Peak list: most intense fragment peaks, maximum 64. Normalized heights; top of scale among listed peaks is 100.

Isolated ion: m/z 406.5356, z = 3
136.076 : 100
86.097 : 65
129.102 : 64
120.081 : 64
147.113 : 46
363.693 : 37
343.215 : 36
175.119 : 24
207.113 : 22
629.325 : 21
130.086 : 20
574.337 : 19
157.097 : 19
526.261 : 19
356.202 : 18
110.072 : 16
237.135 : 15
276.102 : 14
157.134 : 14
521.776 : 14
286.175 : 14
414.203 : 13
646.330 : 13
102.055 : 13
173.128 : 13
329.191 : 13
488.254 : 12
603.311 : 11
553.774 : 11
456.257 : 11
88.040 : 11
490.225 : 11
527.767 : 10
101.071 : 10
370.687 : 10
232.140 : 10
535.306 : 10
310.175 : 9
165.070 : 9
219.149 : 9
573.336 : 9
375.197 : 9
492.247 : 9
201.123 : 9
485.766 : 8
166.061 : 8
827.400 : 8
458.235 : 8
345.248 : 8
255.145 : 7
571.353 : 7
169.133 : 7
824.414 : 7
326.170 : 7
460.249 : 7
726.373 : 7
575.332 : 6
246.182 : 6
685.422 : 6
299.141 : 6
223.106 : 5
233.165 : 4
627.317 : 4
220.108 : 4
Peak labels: 86.097: immonium L/I; 88.040: immonium D; 102.055: immonium E; 110.072: immonium H; 136.076: immonium Y; 175.119: y1; 207.113: a2; 299.141: b6-H2O(2+); 370.687: y6(2+); 375.197: y3; 414.203: y7(2+); 490.225: y4; 492.247: y9(2+); 527.767: y10(2+); 603.311: y5; 827.400: y7
Possible sequences:
  YAGVSHIDAER	99%
PTMs: none; Calculated mass: 1216.5836 Da; Explained intensity: 33%; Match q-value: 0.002; Stretches of unproven order: G3-V4, A9-E10

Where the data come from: The proteins were cleaved with trypsin.